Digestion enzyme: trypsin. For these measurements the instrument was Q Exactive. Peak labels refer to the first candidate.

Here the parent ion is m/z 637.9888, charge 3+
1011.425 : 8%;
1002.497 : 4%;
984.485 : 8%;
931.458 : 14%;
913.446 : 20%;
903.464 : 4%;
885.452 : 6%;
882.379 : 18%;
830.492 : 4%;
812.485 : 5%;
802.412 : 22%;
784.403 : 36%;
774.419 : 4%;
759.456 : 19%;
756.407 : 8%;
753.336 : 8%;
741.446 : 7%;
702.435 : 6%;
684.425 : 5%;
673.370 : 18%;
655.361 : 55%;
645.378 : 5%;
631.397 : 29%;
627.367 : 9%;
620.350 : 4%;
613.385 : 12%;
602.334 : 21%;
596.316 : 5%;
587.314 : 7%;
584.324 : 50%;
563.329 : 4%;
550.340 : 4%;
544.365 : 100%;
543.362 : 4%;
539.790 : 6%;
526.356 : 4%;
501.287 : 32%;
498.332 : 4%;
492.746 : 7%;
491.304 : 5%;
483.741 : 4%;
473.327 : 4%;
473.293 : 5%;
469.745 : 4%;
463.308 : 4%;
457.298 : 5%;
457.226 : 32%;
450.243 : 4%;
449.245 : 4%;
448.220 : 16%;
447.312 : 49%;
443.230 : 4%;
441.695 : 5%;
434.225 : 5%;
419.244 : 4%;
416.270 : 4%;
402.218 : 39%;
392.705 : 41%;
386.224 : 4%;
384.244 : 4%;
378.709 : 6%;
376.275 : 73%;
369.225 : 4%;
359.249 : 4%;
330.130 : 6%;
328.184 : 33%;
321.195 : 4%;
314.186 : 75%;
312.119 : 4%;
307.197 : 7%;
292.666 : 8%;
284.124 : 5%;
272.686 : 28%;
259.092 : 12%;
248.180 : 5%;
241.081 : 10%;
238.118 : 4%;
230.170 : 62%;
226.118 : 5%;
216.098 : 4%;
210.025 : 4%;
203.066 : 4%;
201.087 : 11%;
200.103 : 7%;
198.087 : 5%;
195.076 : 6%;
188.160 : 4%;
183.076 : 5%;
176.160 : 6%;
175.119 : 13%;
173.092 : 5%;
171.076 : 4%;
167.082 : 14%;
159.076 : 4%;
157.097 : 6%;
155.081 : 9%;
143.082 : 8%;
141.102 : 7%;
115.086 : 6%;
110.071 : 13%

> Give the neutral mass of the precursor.
Evaluating 3 × (m/z − 1.00728) gives 1910.945 Da.

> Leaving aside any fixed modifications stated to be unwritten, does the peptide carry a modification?
Yep: a TMT 6/10/11-plex tag on the N-terminus, phosphorylation on T4 and a TMT 6/10/11-plex tag on K15.

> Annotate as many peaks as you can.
{"y3+": 544.365, "y1+": 376.275, "intact tag": 230.170, "b5-H3PO4+": 655.361, "b4-H3PO4+": 584.324, "y2+": 447.312, "b2+": 402.218, "b6-H3PO4+": 784.403, "b3+": 501.287, "y4+": 631.397, "y3++": 272.686, "b7-H3PO4+": 913.446, "y6+": 759.456, "b6+": 882.379, "internal EE": 259.092, "y4-H2O+": 613.385, "internal AE": 201.087, "internal EE-H2O": 241.081, "b8-H3PO4+": 984.485, "internal AA": 143.082, "b5+": 753.336, "b7+": 1011.425, "internal AAG": 200.103, "y6-H2O+": 741.446, "y4-H2O++": 307.197, "y5+": 702.435, "internal AEE": 330.130, "internal AA-CO": 115.086, "a3+": 473.293, "internal GAS-H2O": 198.087, "internal AE-CO": 173.092, "y5-H2O+": 684.425, "internal AE-H2O": 183.076, "y7-H2O+": 812.485, "y7+": 830.492, "internal GAS": 216.098, "internal AS": 159.076, "y1-NH3+": 359.249, "y3-H2O+": 526.356, "internal AEE-H2O": 312.119}

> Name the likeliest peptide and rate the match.
(tmt)-GDVT(ph)AEEAAGASPAK(tmt)
Match confidence: near certain

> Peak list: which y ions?
y1, y2, y3, y4, y5, y6 and y7.

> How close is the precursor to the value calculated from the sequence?
The theoretical value, m/z 637.9870, yields a relative error of +2.8 ppm.

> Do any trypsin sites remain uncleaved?
No, none.